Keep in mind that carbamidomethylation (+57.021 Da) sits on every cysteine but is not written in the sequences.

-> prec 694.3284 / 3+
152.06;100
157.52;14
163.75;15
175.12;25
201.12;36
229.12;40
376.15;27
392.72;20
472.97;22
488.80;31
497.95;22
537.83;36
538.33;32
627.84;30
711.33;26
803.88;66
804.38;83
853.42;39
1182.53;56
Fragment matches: y1 +R 175.12 | y14²⁺ 803.88 | y15²⁺ +V 853.42 | b2 +VE 229.12 | b3 +M(ox) 376.15 | a2 201.12 | y14²⁺ iso1 804.38
Suggested sequence: VEM(ox)VSVTHPDHSDAEQKR (0.90)
Modifications: oxidation on M3; Calculated mass: 2079.9644 Da; Mass error: -0.5 ppm; Protein match: Serine--tRNA ligase (serS, Q5LR07); Species: Ruegeria pomeroyi; Measured neutral mass: 2079.963 Da; Residues whose order the peaks leave open: V1-E2, S5-K17

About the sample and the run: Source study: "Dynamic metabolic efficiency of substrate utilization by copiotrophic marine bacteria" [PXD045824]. Species listed for the study: Alteromonas macleodii and Ruegeria pomeroyi DSS-3. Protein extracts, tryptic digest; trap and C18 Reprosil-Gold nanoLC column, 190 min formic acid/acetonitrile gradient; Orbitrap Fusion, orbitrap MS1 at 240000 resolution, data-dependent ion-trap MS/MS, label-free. The sample: strain: DSS-3; material: cells; medium: acetate. Digestion: trypsin. Spectra were acquired on Orbitrap Fusion.